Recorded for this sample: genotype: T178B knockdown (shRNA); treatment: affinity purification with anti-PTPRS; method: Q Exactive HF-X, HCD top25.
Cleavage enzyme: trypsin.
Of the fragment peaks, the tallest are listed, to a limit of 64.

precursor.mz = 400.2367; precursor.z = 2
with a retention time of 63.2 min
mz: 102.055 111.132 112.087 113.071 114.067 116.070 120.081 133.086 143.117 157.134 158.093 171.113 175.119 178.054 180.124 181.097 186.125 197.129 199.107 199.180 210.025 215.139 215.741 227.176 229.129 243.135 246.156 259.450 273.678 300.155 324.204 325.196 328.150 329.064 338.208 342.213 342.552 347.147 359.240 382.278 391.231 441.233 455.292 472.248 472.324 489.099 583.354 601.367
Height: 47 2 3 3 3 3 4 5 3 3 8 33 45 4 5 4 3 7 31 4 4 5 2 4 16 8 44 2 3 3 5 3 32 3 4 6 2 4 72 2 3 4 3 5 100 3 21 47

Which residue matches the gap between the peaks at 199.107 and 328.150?
That is a gap of 129.043, so it matches glutamate (E) (residue mass 129.043).

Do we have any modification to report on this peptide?
Nope.

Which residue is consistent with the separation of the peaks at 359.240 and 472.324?
A gap of 113.084 fits leucine or isoleucine (L/I), residue mass 113.084.

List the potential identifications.
1) TPEIAIR (prob. 90%)

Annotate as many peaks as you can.
472.324 y4, 359.240 y3, 102.055 immonium E, 601.367 y5, 175.119 y1, 171.113 a2, 328.150 b3, 199.107 b2, 583.354 y5-H2O, 243.135 int(EI), 158.093 y1-NH3, 342.213 y3-NH3, 215.139 int(EI-CO), 181.097 b2-H2O, 441.233 b4, 391.231 precursor-H2O(2+), 112.087 immonium R-NH3, 300.155 a3